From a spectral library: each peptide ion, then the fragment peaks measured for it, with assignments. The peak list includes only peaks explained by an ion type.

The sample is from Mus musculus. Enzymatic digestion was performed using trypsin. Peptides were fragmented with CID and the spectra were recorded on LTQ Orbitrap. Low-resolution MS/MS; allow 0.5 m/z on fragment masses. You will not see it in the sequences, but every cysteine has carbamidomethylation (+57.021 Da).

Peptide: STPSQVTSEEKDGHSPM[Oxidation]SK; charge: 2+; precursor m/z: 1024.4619
478.29	19	y4
565.26	18	y5
759.45	35	y7
874.52	15	y8
875.57	8	y8 isotope
921.70	42	y17-18(2+)
930.77	100	y17(2+)
1002.35	22	y9
1003.43	9	y9 isotope
1131.49	13	y10
1132.55	9	y10 isotope
1271.62	9	b12-18
1289.54	42	b12
1290.58	20	b12 isotope
1347.70	16	y12
1348.57	8	y12 isotope
1430.69	7	y13-18
1448.68	24	y13
1449.67	14	y13 isotope
1483.65	26	b14
1484.59	17	b14 isotope
1547.71	7	y14
1552.67	7	b15-18
1570.66	28	b15
1571.76	22	b15 isotope
How sure: 0.99

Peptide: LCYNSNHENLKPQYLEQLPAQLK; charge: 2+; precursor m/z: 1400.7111
556.44	42	y5
669.61	10	y6
926.57	11	y8
1018.49	19	b8
1039.80	9	y9
1125.68	11	y19(2+)
1132.65	12	b9
1245.55	42	b10
1356.72	35	b11-17
1357.63	29	b11-17 isotope
1373.75	91	b11
1374.83	76	b11 isotope
1410.82	10	y12-17
1427.84	100	y12
1428.83	82	y12 isotope
1555.99	28	y13
1556.94	31	y13 isotope
1669.00	12	y14
1669.95	15	y14 isotope
1783.12	24	y15
1784.08	28	y15 isotope
How sure: 0.99